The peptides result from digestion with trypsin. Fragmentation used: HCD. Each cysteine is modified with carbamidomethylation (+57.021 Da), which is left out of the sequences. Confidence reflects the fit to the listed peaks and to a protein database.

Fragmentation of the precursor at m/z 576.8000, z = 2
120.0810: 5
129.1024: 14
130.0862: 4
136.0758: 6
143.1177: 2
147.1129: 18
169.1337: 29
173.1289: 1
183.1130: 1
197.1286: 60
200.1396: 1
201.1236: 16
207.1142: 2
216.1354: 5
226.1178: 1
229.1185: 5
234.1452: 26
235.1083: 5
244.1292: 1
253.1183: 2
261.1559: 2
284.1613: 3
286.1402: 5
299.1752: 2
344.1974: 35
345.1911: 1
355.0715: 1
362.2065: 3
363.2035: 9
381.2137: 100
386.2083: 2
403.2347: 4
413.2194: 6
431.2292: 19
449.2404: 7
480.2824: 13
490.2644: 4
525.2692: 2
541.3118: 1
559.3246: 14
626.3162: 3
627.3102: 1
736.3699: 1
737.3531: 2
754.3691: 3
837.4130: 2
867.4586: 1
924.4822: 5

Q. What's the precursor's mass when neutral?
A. Multiplying (m/z − 1.00728) by 2 gives a neutral mass of 1151.585 Da.

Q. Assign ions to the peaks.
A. 147.1129 = y1+; 261.1559 = y2+; 362.2065 = y3+; 525.2692 = y4+; 626.3162 = y5+; 754.3691 = y6+; 867.4586 = y7+; 924.4822 = y8+; 229.1185 = b2+; 286.1402 = b3+; 129.1024 = y1-H2O+; 130.0862 = y1-NH3+; 244.1292 = y2-NH3+; 344.1974 = y3-H2O+; 736.3699 = y6-H2O+; 737.3531 = y6-NH3+; 381.2137 = b4-H2O+; 201.1236 = a2+; 136.0758 = imm Y

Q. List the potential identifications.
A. DLGIQTYTNK
Estimated confidence: 99%

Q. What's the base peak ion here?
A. The peak at m/z 381.2137 is assigned to b4-H2O+, which represents the first 4 residues (DLGI), charge 1+ after loss of water.

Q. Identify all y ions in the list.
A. y1, y2, y3, y4, y5, y6, y7 and y8.

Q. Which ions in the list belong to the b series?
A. b2 and b3.

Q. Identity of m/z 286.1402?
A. The peak at m/z 286.1402 comes from b3+, that is, the first 3 residues (DLG), charge 1+.